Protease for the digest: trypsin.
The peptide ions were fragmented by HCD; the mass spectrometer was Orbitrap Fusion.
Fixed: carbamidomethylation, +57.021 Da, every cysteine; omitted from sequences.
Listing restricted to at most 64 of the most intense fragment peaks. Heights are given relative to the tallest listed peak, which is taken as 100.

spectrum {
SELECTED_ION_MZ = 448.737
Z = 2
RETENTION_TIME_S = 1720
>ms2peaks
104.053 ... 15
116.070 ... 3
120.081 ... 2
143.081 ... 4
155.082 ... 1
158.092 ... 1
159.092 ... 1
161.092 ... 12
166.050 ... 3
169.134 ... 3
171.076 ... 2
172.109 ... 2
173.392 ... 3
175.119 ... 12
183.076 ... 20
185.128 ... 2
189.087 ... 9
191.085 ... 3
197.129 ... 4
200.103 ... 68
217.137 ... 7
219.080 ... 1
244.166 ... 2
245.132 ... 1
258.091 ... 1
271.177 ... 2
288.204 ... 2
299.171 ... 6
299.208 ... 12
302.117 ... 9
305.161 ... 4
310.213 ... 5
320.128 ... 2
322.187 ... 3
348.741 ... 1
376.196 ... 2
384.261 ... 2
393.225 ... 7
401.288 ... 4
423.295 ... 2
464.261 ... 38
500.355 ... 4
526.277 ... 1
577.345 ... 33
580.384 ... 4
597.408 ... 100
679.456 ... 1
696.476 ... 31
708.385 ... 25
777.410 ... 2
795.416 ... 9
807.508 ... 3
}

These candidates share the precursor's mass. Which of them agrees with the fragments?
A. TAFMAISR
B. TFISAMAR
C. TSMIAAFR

Result: C, TSMIAAFR. Per candidate, the matched b and y ions number 2 for A, 2 for B and 9 for C.

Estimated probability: 0.99
Peaks accounted for:
464.261	y4
577.345	y5
708.385	y6
104.053	immonium M
161.092	a2
175.119	y1
189.087	b2
795.416	y7
302.117	b3-H2O
393.225	y3
305.161	y2-NH3
322.187	y2
320.128	b3
171.076	b2-H2O
376.196	y3-NH3
777.410	y7-H2O
120.081	immonium F
158.092	y1-NH3
Apparently also in the isolation window: AQVPVLLR, charge 2, m/z 448.29; its peaks: b2 200.103, y2 288.204, b3 299.171, y3 401.288, y4 500.355, y5 597.408, y6 696.476